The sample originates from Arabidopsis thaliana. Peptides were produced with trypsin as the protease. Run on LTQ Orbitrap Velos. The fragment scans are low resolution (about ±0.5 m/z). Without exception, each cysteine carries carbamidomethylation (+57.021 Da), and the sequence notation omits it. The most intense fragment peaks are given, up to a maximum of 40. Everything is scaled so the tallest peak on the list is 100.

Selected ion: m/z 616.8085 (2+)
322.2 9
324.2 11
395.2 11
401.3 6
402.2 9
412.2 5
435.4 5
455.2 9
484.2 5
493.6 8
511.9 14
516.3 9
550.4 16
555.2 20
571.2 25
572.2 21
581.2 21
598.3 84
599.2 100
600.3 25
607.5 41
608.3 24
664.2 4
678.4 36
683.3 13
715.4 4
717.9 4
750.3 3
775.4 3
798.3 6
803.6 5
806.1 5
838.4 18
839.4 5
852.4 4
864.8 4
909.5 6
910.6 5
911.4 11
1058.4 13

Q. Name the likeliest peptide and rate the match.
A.
1. [Gln->pyro-Glu]-QVIACGADLFR: 99%

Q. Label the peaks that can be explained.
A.
322.2	y2
324.2	b3
395.2	b4
435.4	y3
455.2	y8++
511.9	y9++
550.4	y4
555.2	b5
607.5	p-H2O++
678.4	y6
683.3	b7
798.3	b8
838.4	y7
839.4	y7 iso1
909.5	y8
910.6	y8 iso1
911.4	b9
1058.4	b10

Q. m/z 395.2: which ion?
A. At m/z 395.2 the ion is b4, which denotes the first 4 residues (QVIA), charge 1+.

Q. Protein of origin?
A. (thale cress) hypothetical protein (AT9943_LOCUS18035, A0A7G2F4B1), residues 102 to 112 (not unique: other genes encoding it, 4).